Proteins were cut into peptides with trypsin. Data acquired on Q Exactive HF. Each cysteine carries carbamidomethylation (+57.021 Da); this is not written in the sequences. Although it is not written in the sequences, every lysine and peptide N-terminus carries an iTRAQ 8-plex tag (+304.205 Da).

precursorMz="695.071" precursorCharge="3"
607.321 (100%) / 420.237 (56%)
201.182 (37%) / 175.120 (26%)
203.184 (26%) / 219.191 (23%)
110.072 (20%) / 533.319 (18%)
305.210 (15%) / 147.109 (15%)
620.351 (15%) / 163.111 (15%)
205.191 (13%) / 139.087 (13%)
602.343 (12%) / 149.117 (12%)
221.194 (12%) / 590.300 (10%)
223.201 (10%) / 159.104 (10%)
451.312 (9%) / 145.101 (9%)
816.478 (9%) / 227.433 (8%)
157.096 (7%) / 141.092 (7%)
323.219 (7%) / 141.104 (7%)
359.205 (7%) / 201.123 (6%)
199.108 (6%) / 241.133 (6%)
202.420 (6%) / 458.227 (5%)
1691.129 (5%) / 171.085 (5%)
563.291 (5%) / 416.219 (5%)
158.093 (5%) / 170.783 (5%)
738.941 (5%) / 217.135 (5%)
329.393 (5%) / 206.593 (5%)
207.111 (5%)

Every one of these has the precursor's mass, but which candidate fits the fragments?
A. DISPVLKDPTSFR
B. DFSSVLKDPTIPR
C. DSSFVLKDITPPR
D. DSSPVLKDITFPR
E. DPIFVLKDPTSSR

Candidate A: DISPVLKDPTSFR. Matched b and y ion counts: 7 for A, 2 for B, 2 for C, 2 for D and 2 for E.

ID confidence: 0.99
Assignments: 175.120: y_1+; 607.321: y_5+; 420.237: b_1+; 533.319: b_2+; 620.351: b_3+; 816.478: b_5+; 738.941: b_8++; 158.093: y_1-NH3+; 590.300: y_5-NH3+; 602.343: b_3-H2O+; 199.108: internal PT; 201.123: internal IS; 305.210: cleaved tag